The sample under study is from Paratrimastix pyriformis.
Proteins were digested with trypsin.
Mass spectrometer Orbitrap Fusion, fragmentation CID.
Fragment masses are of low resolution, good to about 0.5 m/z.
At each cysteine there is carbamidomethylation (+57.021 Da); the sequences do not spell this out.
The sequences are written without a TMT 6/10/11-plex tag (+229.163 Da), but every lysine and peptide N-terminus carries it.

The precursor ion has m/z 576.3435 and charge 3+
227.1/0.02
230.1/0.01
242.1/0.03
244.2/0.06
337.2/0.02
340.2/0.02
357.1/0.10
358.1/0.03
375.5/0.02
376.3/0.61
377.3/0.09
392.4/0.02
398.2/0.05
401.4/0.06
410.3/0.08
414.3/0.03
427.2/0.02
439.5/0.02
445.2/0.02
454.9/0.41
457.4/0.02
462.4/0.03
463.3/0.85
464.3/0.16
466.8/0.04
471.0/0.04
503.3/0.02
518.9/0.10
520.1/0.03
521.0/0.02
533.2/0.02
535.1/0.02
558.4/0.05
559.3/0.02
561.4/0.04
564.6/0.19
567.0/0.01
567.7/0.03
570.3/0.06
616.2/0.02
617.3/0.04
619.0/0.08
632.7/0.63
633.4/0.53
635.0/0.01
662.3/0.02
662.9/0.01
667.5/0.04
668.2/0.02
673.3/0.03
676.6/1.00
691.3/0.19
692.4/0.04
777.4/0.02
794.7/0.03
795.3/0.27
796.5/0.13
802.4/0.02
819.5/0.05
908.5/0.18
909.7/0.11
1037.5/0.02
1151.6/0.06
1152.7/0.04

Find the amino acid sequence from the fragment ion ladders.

The precursor ion (m/z 576.3435, charge 3+) has a neutral mass of 1726.009 Da.

y ladder, starting at 19.018 for water plus a proton, read from the C-terminus:
y1 376.3: +357.3 = K(+229.16)
y2 463.3: +87.0 = S
y4 691.3: +228.0 = a gap, perhaps D + L/I, or E + V, or M + P, or N + N
y5 819.5: +128.2 = Q
Step from the final y ion to the whole peptide (MH+): 907.5 = an open gap

In the b series, reading runs from the N-terminus and begins at a proton (1.007):
b2 414.3: +413.3 = a gap, perhaps A + L/I, or P + S, after taking off the terminal +229.16
b3 561.4: +147.1 = F
b5 795.3: +233.9 = a gap, perhaps A + Y, or F + S, or H + P, or M(+15.99) + S
b6 908.5: +113.2 = L/I
b8 1151.6: +243.1 = a gap, perhaps D + Q, or E + N, or G + W, or R + S
Mass difference, last b ion to MH+ minus H2O: 557.4 = an open gap

Given the precursor mass, the b ion at 1151.6 and the y ion at 691.3 break bonds that are 114.9 apart: D
Given the precursor mass, the b ion at 1151.6 and the y ion at 463.3 break bonds that are 113.1 apart: L/I

That gives [gap 413.3]F[gap 233.9]LQDLSK; these steps do not settle the rest. Read L as L or I.

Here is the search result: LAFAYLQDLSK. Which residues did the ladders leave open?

[TMT6plex]-LA weighs 413.284, for the gap of 413.3.
AY weighs 234.100, for the gap of 233.9.
Calculated mass 1726.007 Da; observed 1726.009 Da.

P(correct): 99%
Marked peaks: 376.3 (y1), 377.3 (y1 isotope), 398.2 (b5^2+), 410.3 (y5^2+), 414.3 (b2), 454.9 (b6^2+), 463.3 (y2), 464.3 (y2 isotope), 466.8 (y6^2+), 518.9 (b7^2+), 558.4 (y3-H2O), 559.3 (y3-H2O isotope), 561.4 (b3), 632.7 (b9^2+), 667.5 (b10-H2O^2+), 676.6 (b10^2+), 691.3 (y4), 692.4 (y4 isotope), 795.3 (b5), 796.5 (b5 isotope), 819.5 (y5), 908.5 (b6), 909.7 (b6 isotope), 1151.6 (b8), 1152.7 (b8 isotope)